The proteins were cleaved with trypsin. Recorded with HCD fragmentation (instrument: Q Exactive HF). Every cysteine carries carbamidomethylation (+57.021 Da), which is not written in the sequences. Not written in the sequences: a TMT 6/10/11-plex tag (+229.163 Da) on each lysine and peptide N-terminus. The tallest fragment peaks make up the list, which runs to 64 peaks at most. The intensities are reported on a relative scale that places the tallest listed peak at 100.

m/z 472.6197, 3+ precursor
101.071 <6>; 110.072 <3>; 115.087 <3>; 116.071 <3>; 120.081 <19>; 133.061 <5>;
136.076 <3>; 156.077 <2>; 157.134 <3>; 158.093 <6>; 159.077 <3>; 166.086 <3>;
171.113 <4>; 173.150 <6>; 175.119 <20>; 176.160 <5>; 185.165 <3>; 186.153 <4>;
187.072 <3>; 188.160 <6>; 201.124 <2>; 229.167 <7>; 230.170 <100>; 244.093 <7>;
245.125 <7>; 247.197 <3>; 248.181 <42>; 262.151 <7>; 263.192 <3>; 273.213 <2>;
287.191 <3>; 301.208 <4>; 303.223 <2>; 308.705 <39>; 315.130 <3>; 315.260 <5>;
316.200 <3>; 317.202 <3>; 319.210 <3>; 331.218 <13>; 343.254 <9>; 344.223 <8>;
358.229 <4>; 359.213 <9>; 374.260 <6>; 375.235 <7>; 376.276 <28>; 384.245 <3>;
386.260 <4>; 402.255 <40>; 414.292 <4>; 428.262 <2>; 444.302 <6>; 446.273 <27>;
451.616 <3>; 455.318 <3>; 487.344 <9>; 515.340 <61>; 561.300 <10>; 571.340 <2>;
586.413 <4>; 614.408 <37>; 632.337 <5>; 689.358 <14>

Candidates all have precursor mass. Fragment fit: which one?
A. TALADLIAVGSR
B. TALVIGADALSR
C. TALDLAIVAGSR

TALVIGADALSR, option B. Number of matched b and y ions: 6 for A, 11 for B and 5 for C.

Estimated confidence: 99%
Fragment matches: 158.093 y1-NH3, 159.077 AD-CO internal, 171.113 IG internal, 175.119 y1, 187.072 AD internal, 201.124 LS internal, 230.170 tag ion, 244.093 GAD internal, 245.125 y2-NH3, 262.151 y2, 303.223 a1, 315.130 GADA internal, 331.218 b1, 374.260 a2, 375.235 y3, 384.245 b2-H2O, 402.255 b2, 428.262 y4-H2O, 446.273 y4, 487.344 a3, 515.340 b3, 561.300 y5, 586.413 a4, 614.408 b4, 632.337 y6, 689.358 y7